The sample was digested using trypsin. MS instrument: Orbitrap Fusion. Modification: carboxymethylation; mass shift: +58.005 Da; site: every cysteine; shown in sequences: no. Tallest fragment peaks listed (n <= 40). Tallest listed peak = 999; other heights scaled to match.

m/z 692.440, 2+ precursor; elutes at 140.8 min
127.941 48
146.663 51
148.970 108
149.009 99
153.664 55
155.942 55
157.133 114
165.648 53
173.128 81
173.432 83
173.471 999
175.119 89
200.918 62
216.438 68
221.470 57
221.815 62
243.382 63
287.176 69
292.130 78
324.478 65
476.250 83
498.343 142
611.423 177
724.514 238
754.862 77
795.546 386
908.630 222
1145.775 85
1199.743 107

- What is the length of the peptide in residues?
  Residues: 13.

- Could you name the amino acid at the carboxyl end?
  Residue: arginine (R).

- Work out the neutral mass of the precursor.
  1382.865 Da, the result of (m/z minus 1.00728) times 2.

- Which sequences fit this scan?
  - AISGFLAILPLIR: firm

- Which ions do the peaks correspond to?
  157.133	a2
175.119	y1
292.130	internal SGF
476.250	b5
498.343	y4
611.423	y5
724.514	y6
795.546	y7
908.630	y8
1199.743	y11

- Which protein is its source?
  Protein PML (PML, A0A8D1QXE1), residues 734 to 746.

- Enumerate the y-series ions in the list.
  y1, y4, y5, y6, y7, y8 and y11.